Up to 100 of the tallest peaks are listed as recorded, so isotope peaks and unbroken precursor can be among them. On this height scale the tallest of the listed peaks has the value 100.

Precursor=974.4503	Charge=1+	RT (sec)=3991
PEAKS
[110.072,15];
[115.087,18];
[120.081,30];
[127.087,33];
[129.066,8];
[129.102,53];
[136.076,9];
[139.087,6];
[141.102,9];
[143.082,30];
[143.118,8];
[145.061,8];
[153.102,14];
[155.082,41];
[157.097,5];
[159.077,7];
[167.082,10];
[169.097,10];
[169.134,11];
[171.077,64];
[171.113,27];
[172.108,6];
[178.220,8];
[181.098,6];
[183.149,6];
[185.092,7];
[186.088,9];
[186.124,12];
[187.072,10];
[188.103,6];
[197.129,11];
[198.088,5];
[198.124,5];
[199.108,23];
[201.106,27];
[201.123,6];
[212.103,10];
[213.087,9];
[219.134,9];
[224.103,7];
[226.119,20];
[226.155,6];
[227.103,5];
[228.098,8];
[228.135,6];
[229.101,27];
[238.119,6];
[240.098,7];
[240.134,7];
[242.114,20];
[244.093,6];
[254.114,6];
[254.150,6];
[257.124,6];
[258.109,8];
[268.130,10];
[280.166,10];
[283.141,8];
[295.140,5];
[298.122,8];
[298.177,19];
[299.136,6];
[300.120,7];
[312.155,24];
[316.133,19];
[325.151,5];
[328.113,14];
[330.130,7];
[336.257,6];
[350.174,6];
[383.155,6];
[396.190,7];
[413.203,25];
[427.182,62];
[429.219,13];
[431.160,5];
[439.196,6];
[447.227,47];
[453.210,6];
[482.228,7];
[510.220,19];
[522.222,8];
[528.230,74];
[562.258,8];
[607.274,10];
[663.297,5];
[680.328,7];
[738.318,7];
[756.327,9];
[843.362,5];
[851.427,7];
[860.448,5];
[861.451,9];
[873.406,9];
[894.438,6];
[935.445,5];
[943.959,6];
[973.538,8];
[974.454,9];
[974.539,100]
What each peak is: 219.13 -> y2 +SL, 350.17 -> y3 +M, 447.23 -> y4 +P, 562.26 -> y5 +D, 873.41 -> y8 +PVD, 199.11 -> b2 +TP, 298.18 -> b3 +V, 413.20 -> b4 +D, 528.23 -> b5 +D, 756.33 -> b7 +PM, 843.36 -> b8 +S, 201.12 -> y2-H2O, 429.22 -> y4-H2O, 510.22 -> b5-H2O, 607.27 -> b6-H2O, 738.32 -> b7-H2O, 171.11 -> a2, 974.45 -> precursor, 298.12 -> int(PMS-H2O), 312.16 -> int(PVD), 316.13 -> int(PMS), 328.11 -> int(DDP), 330.13 -> int(VDD), 427.18 -> int(PVDD), 431.16 -> int(DPMS)
Proposed peptide: TPVDDPMSL
P(correct): 99%
PTMs: none
Cleavages seen: 8 of 8
From protein: DNA-binding protein inhibitor ID-2 (ID2, Q02363)
Protein positions: 27-35
Species: Homo sapiens

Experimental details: The sample analysed here came from Homo sapiens. Recorded for this sample: extract: HLA-I bound peptides (immunoprecipitation). The peptides were not produced by a protease digestion step. Instrument: Orbitrap Fusion Lumos; fragmentation: HCD.